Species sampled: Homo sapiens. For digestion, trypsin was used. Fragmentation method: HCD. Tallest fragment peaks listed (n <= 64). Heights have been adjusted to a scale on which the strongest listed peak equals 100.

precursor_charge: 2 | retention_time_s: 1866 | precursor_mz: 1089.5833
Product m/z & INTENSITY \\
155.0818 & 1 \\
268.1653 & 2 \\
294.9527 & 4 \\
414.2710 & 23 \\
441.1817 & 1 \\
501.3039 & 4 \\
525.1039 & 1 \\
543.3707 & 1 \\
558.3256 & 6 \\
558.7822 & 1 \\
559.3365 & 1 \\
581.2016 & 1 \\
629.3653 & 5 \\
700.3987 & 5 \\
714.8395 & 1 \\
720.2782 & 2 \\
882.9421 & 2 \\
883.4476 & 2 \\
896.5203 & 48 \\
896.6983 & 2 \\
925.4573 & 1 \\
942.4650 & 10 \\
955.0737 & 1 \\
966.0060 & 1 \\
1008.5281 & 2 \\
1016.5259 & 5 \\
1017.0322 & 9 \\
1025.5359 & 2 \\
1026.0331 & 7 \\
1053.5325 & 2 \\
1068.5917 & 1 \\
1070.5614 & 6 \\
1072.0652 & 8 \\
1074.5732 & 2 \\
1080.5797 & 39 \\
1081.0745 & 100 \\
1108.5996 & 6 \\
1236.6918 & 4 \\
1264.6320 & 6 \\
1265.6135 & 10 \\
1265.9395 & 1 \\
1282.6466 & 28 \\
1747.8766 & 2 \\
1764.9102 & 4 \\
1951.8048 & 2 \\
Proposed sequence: QREGTGALEKPDPVAAGSPGLK, fairly high, 90%
Modifications: none | Chemical formula: C93H156N28O32 | Theoretical neutral mass: 2177.1440 Da | Matched intensity: 87% | Bonds covered: 9 of 21
Explained peaks: 1081.0745 precursor-NH3^2 | 896.5203 y10 | 1080.5797 precursor-H2O^2 | 1282.6466 b12 | 414.2710 y4 | 1265.6135 b12-NH3 | 942.4650 b9 | 1017.0322 y21-NH3^2 | 1070.5614 b10 | 1108.5996 y12 | 1264.6320 b12-H2O | 558.3256 y6 | 629.3653 y7 | 1016.5259 b21^2 | 700.3987 y8 | 1236.6918 y13 | 501.3039 y5 | 1747.8766 b18-NH3 | 1053.5325 b10-NH3 | 883.4476 b18^2 M+1 | 268.1653 internal PVA | 882.9421 b18^2 | 155.0818 internal PG